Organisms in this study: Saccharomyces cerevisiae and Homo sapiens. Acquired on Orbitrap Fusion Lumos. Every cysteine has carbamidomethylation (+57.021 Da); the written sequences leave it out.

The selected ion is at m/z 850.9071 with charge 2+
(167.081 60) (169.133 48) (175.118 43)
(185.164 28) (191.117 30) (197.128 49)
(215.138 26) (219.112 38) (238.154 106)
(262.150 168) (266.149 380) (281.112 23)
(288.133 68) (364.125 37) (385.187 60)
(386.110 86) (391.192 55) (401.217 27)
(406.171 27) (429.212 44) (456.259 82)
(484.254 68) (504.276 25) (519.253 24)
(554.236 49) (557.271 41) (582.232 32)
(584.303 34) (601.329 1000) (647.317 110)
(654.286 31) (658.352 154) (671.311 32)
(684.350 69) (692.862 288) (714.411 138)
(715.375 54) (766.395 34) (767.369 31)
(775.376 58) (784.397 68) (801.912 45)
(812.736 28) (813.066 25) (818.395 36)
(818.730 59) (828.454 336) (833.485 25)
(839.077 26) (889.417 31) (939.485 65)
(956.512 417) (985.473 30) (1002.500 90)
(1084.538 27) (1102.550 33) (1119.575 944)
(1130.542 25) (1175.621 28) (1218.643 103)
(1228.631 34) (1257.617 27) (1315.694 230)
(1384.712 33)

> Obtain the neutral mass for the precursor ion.
1699.800 Da, the result of (m/z minus 1.00728) times 2.

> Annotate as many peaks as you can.
ion	m/z
y5	601.329
y9	1119.575
y8	956.512
y7	828.454
y12-H3PO4^2	692.862
y11	1315.694
y2	262.150
y11^2	658.352
y6	714.411
b6-H3PO4	647.317
y10	1218.643
b9-H3PO4	1002.500
b3	386.110
b3-H3PO4	288.133
b5-H3PO4	484.254
y8-NH3	939.485
b4-H3PO4	385.187
b7-H3PO4	775.376
y3	391.192
internal PVYQNI	715.375
internal PV	197.128
a5	554.236
internal PV-CO	169.133
precursor-H3PO4^2	801.912
y1	175.118
b2	219.112
internal S[Phospho]PV	364.125
y13-H3PO4^2	766.395
y5-NH3	584.303
y9-NH3	1102.550
y12-H3PO4	1384.712
b5	582.232
b8-H3PO4	889.417
a2	191.117
internal YQN	406.171
y4	504.276
internal YQNI	519.253

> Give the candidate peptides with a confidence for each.
AFS[Phospho]PVYQNIPLESR
P(correct): 99%
Not ruled out: none close

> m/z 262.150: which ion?
m/z 262.150 corresponds to y2, i.e. the last 2 residues (SR), charge 1+.

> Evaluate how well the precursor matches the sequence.
A theoretical m/z of 850.9058 puts the error at +1.5 ppm.